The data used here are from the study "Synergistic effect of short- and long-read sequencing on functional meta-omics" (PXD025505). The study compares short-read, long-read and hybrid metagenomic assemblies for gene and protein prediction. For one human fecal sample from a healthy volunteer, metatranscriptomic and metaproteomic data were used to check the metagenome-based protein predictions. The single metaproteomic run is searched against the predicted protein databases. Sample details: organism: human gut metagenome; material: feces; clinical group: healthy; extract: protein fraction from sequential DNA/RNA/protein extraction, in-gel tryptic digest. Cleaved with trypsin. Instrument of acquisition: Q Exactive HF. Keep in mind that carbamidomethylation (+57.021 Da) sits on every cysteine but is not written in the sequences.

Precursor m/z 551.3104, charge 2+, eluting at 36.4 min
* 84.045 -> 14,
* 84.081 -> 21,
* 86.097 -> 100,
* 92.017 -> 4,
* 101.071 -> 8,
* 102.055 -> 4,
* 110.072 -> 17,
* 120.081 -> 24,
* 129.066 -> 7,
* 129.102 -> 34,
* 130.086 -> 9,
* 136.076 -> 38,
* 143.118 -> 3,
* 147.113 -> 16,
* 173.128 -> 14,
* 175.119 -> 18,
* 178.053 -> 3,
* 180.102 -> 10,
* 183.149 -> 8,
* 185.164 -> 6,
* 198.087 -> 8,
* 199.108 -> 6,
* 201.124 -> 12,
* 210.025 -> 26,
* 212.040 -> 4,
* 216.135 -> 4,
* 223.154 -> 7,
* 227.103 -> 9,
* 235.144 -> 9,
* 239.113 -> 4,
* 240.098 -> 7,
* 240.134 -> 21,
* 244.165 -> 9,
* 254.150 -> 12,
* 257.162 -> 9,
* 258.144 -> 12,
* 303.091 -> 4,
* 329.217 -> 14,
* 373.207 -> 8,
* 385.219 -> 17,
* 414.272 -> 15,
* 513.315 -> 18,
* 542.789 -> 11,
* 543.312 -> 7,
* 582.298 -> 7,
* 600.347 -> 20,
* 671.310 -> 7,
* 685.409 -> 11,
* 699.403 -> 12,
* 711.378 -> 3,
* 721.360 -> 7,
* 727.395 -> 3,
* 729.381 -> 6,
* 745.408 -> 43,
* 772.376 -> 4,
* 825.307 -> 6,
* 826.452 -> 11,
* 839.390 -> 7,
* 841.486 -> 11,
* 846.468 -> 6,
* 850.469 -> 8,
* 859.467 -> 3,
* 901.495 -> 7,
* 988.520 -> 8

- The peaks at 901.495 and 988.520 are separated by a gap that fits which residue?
  It works out to 87.025, which fits serine (S) (residue mass 87.032).

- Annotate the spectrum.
  147.113 -> y1 +K | 745.408 -> y7 | 373.207 -> y7++ | 901.495 -> y9 +GV | 988.520 -> y10 +S | 201.124 -> b2 +IS | 258.144 -> b3 +G | 129.102 -> y1-H2O | 130.086 -> y1-NH3 | 727.395 -> y7-H2O | 826.452 -> y8-H2O | 240.134 -> b3-H2O | 173.128 -> a2 | 542.789 -> parent-NH3++ | 254.150 -> int GVP | 84.045 -> Imm-E-H2O | 84.081 -> Imm-K-NH3 | 86.097 -> Imm-L/I | 102.055 -> Imm-E

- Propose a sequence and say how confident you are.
  ISGVPITEGTK
Confidence in the match: confident
Alternatives: none found